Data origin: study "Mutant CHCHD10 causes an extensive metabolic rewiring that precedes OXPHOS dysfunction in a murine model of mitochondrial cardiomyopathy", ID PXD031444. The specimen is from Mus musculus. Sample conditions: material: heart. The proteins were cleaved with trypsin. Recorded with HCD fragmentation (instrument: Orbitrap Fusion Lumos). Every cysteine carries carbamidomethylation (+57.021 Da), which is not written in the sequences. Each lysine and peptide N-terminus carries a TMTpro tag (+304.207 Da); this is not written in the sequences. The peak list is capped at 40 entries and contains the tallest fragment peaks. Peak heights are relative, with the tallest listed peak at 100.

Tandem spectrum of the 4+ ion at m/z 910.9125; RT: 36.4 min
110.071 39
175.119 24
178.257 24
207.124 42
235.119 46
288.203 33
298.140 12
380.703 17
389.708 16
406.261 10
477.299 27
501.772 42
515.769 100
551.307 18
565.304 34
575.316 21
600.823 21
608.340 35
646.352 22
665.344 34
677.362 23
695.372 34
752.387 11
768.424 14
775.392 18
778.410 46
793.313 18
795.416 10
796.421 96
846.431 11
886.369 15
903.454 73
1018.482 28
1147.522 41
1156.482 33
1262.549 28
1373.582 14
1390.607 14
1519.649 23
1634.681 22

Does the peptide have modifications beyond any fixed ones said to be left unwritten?
Yes, namely deamidation on N22.

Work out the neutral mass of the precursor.
Computed: 3639.621 Da. Method: (m/z − 1.00728) × 4.

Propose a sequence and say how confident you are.
TAMSTPHVAEPAENEHDEQDEN[Deamidated]GAEASAELR
Posterior probability: 0.99
Alternatives: none

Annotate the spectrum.
110.071 is immonium H | 175.119 is y1+ | 207.124 is int PH-CO | 235.119 is int PH | 288.203 is y2+ | 298.140 is int AEP | 406.261 is b1+ | 477.299 is b2+ | 515.769 is b7++ | 565.304 is b8++ | 575.316 is y5+ | 600.823 is b9++ | 608.340 is b3+ | 646.352 is y6+ | 665.344 is b10++ | 677.362 is b4-H2O+ | 695.372 is b4+ | 768.424 is a5+ | 775.392 is y7+ | 778.410 is b5-H2O+ | 796.421 is b5+ | 846.431 is y8+ | 886.369 is y16++ | 903.454 is y9+ | 1018.482 is y10+ | 1147.522 is y11+ | 1156.482 is y21++ | 1262.549 is y12+ | 1373.582 is y13-NH3+ | 1390.607 is y13+ | 1519.649 is y14+ | 1634.681 is y15+

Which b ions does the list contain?
b1, b2, b3, b4, b5, b7, b8, b9 and b10.